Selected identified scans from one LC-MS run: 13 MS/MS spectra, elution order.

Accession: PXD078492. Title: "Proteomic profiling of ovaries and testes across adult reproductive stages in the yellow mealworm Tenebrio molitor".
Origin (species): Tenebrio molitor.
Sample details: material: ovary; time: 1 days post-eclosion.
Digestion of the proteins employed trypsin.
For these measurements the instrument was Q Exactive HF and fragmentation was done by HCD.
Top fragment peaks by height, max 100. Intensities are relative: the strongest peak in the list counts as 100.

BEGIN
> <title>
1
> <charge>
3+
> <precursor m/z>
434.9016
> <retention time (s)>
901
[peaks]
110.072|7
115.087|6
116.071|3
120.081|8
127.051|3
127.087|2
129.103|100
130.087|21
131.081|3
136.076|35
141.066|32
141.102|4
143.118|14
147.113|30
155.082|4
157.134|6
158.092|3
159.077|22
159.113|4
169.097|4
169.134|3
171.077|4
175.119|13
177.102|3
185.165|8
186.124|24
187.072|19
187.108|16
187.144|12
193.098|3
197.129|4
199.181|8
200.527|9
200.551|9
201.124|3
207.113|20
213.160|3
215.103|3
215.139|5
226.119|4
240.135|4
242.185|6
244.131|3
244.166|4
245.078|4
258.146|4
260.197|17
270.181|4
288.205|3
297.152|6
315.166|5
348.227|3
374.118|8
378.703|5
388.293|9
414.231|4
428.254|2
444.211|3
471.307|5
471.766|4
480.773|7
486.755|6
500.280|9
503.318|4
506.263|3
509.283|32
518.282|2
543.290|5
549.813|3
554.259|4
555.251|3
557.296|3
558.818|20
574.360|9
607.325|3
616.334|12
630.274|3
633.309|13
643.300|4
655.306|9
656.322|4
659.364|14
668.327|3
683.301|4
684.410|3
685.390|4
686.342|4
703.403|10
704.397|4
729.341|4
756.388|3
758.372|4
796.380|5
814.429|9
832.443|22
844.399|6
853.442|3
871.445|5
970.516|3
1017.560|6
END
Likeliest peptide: ADVGKEEADKLK (confident)
Precursor mass error: +0.2 ppm
Cleavages seen: 11 of 11
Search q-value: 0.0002
Annotated peaks: 129.103: y1-H2O; 130.087: y1-NH3; 147.113: y1; 159.077: a2; 187.072: b2; 242.185: y2-H2O; 258.146: a3; 260.197: y2; 315.166: internal-GKE; 388.293: y3; 428.254: internal-ADKL; 444.211: internal-GKEE; 471.766: y8-H2O++; 480.773: y8++; 500.280: y9-H2O++; 503.318: y4; 509.283: y9++; 549.813: y10-H2O++; 558.818: y10++; 574.360: y5; 607.325: y11-H2O++; 616.334: y11++; 685.390: y6-H2O; 703.403: y6; 729.341: b7; 814.429: y7-H2O; 832.443: y7; 1017.560: y9

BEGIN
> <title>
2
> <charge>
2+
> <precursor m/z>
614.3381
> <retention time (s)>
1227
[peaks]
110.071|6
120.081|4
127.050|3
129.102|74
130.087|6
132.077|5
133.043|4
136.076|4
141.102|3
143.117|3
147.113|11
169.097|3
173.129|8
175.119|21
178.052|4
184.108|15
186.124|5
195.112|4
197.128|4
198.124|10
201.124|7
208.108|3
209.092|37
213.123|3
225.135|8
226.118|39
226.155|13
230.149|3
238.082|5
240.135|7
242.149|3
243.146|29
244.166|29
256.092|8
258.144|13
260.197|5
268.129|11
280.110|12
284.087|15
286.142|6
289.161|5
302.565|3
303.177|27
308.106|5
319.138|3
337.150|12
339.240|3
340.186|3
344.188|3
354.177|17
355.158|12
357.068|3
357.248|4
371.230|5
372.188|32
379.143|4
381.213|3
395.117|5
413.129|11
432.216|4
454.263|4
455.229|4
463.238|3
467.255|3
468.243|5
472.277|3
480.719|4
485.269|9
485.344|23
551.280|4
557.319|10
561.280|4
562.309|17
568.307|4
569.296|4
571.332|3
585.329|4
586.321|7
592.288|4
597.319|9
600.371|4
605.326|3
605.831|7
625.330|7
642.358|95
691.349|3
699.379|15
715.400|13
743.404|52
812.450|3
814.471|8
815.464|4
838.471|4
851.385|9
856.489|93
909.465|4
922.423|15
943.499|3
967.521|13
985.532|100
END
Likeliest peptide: NKELTPIEQR (confident)
Precursor mass error: -0.2 ppm
Cleavages seen: 8 of 9
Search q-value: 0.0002
Annotated peaks: 175.119: y1; 225.135: b2-H2O; 226.118: b2-NH3; 230.149: internal-KE-CO; 240.135: internal-KE-H2O; 243.146: b2; 258.144: internal-KE; 303.177: y2; 340.186: internal-PIE; 354.177: b3-H2O; 355.158: b3-NH3; 371.230: internal-KEL; 372.188: b3; 432.216: y3; 468.243: b4-NH3; 472.277: internal-KELT; 485.269: b4; 557.319: y9++; 568.307: b5-H2O; 569.296: b5-NH3; 586.321: b5; 605.831: p-NH3++; 625.330: y5-NH3; 642.358: y5; 743.404: y6; 838.471: y7-H2O; 856.489: y7; 967.521: y8-H2O; 985.532: y8

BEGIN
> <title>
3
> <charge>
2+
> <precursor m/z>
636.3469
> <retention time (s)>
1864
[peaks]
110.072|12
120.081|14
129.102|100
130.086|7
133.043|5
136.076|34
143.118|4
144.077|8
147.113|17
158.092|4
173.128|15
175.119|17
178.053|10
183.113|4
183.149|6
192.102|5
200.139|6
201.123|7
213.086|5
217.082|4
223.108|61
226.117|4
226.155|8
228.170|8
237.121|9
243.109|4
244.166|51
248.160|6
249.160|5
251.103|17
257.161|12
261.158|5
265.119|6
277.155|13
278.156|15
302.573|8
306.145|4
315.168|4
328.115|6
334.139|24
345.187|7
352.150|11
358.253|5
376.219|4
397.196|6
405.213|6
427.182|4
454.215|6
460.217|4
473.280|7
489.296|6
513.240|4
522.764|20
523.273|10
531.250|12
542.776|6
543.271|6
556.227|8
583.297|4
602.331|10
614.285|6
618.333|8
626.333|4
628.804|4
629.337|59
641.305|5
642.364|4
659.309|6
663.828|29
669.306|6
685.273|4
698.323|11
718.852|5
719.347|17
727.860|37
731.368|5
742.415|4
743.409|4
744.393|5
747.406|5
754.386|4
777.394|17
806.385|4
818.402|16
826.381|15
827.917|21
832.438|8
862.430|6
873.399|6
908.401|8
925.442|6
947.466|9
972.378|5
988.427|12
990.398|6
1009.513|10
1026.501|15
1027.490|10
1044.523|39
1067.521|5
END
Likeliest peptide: KVPDDVEIQTK (fairly confident)
Precursor mass error: +1.9 ppm
Cleavages seen: 6 of 10
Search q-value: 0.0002
Annotated peaks: 129.102: y1-H2O; 130.086: y1-NH3; 147.113: y1; 228.170: b2; 248.160: y2; 376.219: y3; 522.764: y9++; 832.438: y7; 947.466: y8; 1026.501: y9-H2O; 1027.490: y9-NH3; 1044.523: y9
Probable second peptide in the scan: EEC(cam)RQETGVSEEAINR (3+), giving 175.119: y1; 473.280: y4; 731.368: y6; 818.402: y7; 990.398: b8

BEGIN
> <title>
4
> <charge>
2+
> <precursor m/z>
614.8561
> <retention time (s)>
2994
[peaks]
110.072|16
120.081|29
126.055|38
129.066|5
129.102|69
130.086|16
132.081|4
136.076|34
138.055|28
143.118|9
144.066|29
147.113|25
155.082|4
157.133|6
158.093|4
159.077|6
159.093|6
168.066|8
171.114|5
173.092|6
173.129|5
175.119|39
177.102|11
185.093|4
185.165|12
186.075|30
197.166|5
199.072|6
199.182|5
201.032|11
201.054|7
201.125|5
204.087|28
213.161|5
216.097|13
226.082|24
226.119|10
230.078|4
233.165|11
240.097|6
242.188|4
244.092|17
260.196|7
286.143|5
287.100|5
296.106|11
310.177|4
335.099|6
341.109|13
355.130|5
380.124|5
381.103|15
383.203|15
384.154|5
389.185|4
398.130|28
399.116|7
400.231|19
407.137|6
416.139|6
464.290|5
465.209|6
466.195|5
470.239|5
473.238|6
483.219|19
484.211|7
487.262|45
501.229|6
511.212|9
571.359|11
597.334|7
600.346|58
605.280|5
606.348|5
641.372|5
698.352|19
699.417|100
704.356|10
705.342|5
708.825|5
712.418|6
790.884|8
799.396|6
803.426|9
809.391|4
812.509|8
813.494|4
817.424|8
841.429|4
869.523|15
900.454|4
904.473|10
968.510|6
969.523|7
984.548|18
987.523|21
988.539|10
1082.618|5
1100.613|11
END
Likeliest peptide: KLGLSHEFGLK (fairly confident)
Precursor mass error: +0.1 ppm
Cleavages seen: 6 of 10
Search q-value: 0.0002
Annotated peaks: 110.072: immonium H; 120.081: immonium F; 129.102: y1-H2O; 130.086: y1-NH3; 147.113: y1; 242.188: b2; 260.196: y2; 310.177: b6-NH3++; 464.290: y4; 606.348: p-NH3++; 817.424: y7; 969.523: b9; 987.523: y9; 1082.618: b10; 1100.613: y10
Probable second peptide in the scan: ENDGIVLSPQR (2+), giving 175.119: y1; 244.092: b2; 400.231: y3; 487.262: y4; 600.346: y5; 699.417: y6; 869.523: y8; 984.548: y9

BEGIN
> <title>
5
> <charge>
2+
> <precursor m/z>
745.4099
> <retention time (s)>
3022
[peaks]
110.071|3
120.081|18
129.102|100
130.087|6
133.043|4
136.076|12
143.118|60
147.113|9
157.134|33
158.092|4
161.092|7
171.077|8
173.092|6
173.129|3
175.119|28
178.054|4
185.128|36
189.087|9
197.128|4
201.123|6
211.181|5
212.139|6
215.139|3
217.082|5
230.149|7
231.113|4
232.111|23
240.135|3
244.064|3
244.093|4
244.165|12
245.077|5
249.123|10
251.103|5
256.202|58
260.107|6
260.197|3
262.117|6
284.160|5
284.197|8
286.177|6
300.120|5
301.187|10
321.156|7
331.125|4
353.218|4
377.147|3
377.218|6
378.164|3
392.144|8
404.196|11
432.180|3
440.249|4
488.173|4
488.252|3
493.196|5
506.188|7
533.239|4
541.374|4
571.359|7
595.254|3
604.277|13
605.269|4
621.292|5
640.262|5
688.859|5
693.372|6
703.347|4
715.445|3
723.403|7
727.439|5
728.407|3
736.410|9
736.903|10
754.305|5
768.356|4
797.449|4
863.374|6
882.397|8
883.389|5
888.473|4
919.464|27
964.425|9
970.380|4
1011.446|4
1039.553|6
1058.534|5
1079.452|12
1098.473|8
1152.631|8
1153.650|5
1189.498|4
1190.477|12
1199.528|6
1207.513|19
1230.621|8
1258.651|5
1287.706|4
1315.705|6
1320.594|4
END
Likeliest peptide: ITSLRPENAGIYR (confident)
Precursor mass error: +0.2 ppm
Cleavages seen: 7 of 12
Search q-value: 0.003
Annotated peaks: 136.076: immonium Y; 158.092: y1-NH3; 175.119: y1; 197.128: b2-H2O; 215.139: b2; 284.160: b3-H2O; 321.156: y2-NH3; 571.359: b5; 688.859: y12++; 693.372: y6; 736.410: p-H2O++; 736.903: p-NH3++; 797.449: b7; 919.464: y8; 1039.553: b10; 1058.534: y9-NH3; 1152.631: b11; 1258.651: y11-NH3; 1287.706: a12; 1315.705: b12

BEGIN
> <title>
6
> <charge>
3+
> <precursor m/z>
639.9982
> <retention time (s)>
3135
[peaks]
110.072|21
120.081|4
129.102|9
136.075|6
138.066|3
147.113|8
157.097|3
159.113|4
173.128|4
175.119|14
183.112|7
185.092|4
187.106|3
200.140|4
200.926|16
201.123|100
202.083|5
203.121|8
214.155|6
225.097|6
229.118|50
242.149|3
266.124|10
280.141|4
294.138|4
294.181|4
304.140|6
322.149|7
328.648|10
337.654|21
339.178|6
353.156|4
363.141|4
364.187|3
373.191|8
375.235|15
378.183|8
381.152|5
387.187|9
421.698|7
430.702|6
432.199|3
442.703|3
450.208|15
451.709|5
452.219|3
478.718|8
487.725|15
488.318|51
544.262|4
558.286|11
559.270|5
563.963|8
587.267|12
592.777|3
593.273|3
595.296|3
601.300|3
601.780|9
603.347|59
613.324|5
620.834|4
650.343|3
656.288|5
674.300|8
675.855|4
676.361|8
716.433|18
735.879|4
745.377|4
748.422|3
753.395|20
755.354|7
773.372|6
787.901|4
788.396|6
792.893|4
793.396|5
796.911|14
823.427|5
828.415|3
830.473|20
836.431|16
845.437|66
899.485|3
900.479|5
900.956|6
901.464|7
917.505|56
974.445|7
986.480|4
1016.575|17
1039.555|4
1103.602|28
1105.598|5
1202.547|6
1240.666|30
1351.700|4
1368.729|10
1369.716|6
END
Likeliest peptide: VEPSHQHSVSNIDLSLR (confident)
Precursor mass error: +1.2 ppm
Cleavages seen: 14 of 16
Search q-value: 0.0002
Annotated peaks: 110.072: immonium H; 157.097: internal-PS-CO; 159.113: internal-SV-CO; 175.119: y1; 185.092: internal-PS; 187.106: internal-SV; 201.123: a2; 202.083: internal-SN; 225.097: internal-SH; 229.118: b2; 266.124: internal-HQ; 304.140: internal-PSH-H2O; 322.149: internal-PSH; 353.156: internal-SHQ; 375.235: y3; 442.703: b8-H2O++; 450.208: internal-PSHQ; 451.709: b8++; 488.318: y4; 563.963: y15+++; 587.267: internal-PSHQH; 592.777: b11-H2O++; 593.273: b11-NH3++; 601.780: b11++; 603.347: y5; 620.834: y11++; 674.300: internal-PSHQHS; 675.855: y12-H2O++; 716.433: y6; 753.395: y13++; 787.901: y14-H2O++; 788.396: y14-NH3++; 796.911: y14++; 830.473: y7; 836.431: y15-H2O++; 845.437: y15++; 900.479: y8-NH3; 900.956: y16-H2O++; 901.464: y16-H2O++ iso1; 917.505: y8; 1016.575: y9; 1103.602: y10; 1202.547: b11; 1240.666: y11; 1351.700: y12-NH3; 1368.729: y12

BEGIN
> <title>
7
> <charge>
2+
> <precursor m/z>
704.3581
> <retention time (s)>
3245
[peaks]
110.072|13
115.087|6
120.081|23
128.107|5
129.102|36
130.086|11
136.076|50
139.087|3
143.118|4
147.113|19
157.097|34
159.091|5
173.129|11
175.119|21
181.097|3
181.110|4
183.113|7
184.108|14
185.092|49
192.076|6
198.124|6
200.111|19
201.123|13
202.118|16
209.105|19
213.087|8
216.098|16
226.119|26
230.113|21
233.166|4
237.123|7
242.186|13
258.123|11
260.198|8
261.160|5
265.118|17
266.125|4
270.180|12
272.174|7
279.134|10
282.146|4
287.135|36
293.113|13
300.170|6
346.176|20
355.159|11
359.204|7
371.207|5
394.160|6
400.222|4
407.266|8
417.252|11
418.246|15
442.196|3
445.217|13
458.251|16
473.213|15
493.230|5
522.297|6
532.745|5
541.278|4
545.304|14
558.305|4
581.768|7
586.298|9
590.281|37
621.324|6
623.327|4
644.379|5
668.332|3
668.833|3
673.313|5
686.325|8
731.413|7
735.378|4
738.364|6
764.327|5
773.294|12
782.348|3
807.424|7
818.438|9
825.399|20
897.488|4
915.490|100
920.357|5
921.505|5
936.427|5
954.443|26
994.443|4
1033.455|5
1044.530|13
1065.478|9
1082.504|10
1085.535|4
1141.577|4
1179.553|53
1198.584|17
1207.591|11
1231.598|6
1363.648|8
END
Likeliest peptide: VTYEPSSVSVSPR (confident)
Precursor mass error: -1.8 ppm
Cleavages seen: 10 of 12
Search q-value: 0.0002
Annotated peaks: 136.076: immonium Y; 173.129: a2; 175.119: y1; 183.113: b2-H2O; 201.123: b2; 272.174: y2; 346.176: b3-H2O; 359.204: y3; 394.160: internal-TYE; 458.251: y9++; 493.230: b4; 545.304: y5; 590.281: b5; 644.379: y6; 731.413: y7; 818.438: y8; 897.488: y9-H2O; 915.490: y9; 1044.530: y10; 1207.591: y11

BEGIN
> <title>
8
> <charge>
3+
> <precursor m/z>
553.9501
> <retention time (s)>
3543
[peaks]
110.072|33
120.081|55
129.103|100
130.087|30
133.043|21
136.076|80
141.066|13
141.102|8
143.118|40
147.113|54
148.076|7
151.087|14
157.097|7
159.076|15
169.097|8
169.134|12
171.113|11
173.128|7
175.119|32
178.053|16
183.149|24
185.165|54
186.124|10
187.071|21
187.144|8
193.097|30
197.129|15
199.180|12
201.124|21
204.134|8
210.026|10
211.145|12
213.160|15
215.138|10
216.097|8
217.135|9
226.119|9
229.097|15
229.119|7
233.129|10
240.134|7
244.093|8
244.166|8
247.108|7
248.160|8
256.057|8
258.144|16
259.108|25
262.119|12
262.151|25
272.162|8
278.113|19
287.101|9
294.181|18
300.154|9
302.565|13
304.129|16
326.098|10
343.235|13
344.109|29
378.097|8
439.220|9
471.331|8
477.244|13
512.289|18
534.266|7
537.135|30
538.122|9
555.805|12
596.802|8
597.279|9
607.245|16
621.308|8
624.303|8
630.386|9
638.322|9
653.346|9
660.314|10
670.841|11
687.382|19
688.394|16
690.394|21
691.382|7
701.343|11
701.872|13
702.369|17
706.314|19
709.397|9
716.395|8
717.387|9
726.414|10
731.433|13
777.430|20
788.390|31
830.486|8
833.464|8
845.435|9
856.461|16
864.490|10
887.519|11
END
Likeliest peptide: ADAPIDDGKSPFVTAR (fairly confident)
Precursor mass error: +1.2 ppm
Cleavages seen: 7 of 15
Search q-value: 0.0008
Annotated peaks: 120.081: immonium F; 159.076: a2; 175.119: y1; 187.071: b2; 596.802: y11++; 653.346: y12++; 690.394: y6; 701.872: y13++; 702.369: y13++ iso1; 777.430: y7; 887.519: y8-H2O

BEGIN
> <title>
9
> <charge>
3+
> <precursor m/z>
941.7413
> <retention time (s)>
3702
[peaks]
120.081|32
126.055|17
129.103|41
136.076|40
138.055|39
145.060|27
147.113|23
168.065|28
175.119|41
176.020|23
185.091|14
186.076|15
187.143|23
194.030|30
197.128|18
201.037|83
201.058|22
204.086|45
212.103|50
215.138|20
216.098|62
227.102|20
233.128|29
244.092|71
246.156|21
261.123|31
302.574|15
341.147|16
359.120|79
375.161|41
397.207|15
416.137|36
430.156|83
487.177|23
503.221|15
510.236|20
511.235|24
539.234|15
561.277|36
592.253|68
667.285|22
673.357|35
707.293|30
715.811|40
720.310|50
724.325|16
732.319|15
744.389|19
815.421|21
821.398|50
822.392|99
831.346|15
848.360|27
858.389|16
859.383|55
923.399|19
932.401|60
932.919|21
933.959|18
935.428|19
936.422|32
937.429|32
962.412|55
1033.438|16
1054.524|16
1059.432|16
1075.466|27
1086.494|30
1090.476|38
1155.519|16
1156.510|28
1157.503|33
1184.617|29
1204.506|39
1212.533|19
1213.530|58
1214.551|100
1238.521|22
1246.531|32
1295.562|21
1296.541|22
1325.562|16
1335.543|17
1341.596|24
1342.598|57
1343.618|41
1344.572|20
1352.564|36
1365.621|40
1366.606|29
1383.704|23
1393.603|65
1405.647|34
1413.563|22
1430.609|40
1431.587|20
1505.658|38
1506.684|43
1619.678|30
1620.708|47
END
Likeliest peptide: LTEENDRLDC(cam)FPENGANQQGC(cam)EAR (confident)
Precursor mass error: +1.3 ppm
Cleavages seen: 15 of 23
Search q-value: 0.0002
Annotated peaks: 120.081: immonium F; 175.119: y1; 187.143: a2; 197.128: b2-H2O; 215.138: b2; 246.156: y2; 341.147: internal-PEN; 359.120: internal-END; 592.253: y5; 667.285: y12++; 707.293: y13-NH3++; 715.811: y13++; 720.310: y6; 831.346: y7-NH3; 848.360: y7; 858.389: b7; 962.412: y8; 1033.438: y9; 1086.494: b9; 1090.476: y10; 1204.506: y11; 1246.531: b10; 1296.541: y22-NH3++; 1393.603: b11; 1413.563: y13-NH3; 1430.609: y13; 1619.678: b13

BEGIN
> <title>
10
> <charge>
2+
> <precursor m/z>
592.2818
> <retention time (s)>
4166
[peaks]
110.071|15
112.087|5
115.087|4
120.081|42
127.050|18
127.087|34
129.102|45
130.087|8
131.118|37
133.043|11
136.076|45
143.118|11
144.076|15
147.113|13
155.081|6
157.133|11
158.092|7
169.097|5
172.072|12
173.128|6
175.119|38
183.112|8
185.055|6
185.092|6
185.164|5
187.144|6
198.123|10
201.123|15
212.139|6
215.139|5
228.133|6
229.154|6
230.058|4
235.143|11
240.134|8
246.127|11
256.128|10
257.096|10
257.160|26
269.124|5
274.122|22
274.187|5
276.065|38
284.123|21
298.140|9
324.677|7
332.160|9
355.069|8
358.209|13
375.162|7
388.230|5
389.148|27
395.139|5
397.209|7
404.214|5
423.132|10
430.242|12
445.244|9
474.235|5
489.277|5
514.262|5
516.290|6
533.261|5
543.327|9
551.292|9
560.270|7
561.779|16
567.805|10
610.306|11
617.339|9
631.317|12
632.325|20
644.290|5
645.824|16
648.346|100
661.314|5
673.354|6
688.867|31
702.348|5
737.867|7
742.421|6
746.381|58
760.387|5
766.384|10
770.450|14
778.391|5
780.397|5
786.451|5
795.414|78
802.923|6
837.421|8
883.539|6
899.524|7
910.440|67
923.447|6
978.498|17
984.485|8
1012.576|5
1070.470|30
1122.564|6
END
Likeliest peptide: IC(cam)DFPYNVR (confident)
Precursor mass error: -0.1 ppm
Cleavages seen: 8 of 8
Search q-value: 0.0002
Annotated peaks: 112.087: immonium R-NH3; 120.081: immonium F; 133.043: immonium C(cam); 136.076: immonium Y; 158.092: y1-NH3; 175.119: y1; 246.127: a2; 257.160: y2-NH3; 274.122: b2; 274.187: y2; 324.677: y5++; 388.230: y3; 389.148: b3; 423.132: internal-C(cam)DF; 474.235: internal-PYNV; 551.292: y4; 631.317: y5-NH3; 648.346: y5; 778.391: y6-NH3; 795.414: y6; 910.440: y7; 1070.470: y8

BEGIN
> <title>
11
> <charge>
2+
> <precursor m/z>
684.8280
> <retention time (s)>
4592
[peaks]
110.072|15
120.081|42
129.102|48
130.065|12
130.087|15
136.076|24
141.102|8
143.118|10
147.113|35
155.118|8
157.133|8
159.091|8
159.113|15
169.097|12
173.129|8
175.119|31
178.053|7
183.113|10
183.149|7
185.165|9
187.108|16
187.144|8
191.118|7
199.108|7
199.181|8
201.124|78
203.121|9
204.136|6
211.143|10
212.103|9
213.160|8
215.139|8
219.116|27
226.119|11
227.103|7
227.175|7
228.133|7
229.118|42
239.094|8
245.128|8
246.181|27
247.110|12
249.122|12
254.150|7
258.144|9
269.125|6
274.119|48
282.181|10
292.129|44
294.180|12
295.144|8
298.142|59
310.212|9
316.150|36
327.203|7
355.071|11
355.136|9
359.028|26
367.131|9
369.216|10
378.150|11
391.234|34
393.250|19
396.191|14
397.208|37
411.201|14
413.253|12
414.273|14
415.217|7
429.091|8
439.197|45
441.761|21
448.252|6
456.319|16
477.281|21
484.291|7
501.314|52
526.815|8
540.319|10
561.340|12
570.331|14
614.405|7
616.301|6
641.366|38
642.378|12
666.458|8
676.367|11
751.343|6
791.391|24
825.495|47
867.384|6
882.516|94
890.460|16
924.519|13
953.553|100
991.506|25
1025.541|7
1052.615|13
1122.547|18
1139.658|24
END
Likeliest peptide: M(ox)VMTVDDITATR (fairly confident)
Precursor mass error: -0.8 ppm
Cleavages seen: 8 of 11
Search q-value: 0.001
Annotated peaks: 175.119: y1; 183.113: b2-CH4SO; 219.116: a2; 247.110: b2; 378.150: b3; 448.252: y4; 561.340: y5; 676.367: y6; 791.391: y7; 890.460: y8; 991.506: y9; 1122.547: y10

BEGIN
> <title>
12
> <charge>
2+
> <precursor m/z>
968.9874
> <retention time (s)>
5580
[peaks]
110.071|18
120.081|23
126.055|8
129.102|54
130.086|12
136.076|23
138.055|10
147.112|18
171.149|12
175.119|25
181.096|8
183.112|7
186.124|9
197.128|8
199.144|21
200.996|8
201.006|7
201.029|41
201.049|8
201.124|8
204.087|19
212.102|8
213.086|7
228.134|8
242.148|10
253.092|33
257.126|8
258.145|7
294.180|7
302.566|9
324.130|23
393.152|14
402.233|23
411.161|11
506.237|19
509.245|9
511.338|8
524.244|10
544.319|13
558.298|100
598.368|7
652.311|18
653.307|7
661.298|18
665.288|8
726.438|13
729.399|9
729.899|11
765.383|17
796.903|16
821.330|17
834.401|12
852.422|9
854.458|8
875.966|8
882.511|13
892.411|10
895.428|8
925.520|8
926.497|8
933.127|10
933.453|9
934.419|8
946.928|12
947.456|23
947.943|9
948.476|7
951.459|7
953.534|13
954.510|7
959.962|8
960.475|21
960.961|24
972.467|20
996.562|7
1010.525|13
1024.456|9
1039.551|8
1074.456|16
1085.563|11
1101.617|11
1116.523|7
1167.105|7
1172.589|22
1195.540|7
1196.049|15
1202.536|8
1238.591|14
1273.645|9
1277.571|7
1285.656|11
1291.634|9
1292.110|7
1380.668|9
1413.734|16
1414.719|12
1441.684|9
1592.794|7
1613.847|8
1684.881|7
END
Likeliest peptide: DHASIQLSIAEVDPQTGR (confident)
Precursor mass error: -2.5 ppm
Cleavages seen: 10 of 17
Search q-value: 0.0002
Annotated peaks: 110.071: immonium H; 175.119: y1; 253.092: b2; 324.130: b3; 393.152: b4-H2O; 411.161: b4; 506.237: b5-H2O; 524.244: b5; 558.298: y5; 652.311: b6; 765.383: b7; 834.401: b8-H2O; 852.422: b8; 948.476: b9-NH3; 960.475: p-NH3++; 972.467: y9; 1085.563: y10; 1172.589: y11; 1285.656: y12; 1413.734: y13; 1613.847: y15; 1684.881: y16

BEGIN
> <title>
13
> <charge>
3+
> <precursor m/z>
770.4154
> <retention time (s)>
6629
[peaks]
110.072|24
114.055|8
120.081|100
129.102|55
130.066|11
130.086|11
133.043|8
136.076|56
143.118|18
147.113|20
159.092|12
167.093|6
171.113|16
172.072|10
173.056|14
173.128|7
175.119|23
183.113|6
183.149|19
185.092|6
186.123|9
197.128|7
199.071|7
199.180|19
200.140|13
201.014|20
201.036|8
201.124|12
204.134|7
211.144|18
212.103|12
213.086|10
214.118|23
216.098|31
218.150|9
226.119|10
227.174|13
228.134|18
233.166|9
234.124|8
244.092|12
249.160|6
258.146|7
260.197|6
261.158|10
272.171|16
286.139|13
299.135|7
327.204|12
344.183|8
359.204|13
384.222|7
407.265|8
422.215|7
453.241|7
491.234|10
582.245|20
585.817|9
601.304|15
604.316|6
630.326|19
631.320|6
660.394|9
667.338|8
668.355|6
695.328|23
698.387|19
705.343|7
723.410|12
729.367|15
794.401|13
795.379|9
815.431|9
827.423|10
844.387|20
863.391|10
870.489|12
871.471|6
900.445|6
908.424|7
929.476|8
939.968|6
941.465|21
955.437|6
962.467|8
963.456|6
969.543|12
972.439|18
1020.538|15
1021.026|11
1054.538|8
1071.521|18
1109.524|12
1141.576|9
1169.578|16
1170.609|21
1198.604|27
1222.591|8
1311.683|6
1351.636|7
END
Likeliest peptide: GLVPPLVTTNFVVQDQGNASPR (confident)
Precursor mass error: +3.0 ppm
Cleavages seen: 11 of 21
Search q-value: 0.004
Annotated peaks: 120.081: immonium F; 143.118: a2; 171.113: b2; 175.119: y1; 272.171: y2; 327.204: internal-VVQ; 359.204: y3; 407.265: internal-LVPP; 601.304: y6; 729.367: y7; 844.387: y8; 955.437: y9-NH3; 972.439: y9; 1020.538: y19++; 1071.521: y10; 1170.609: y11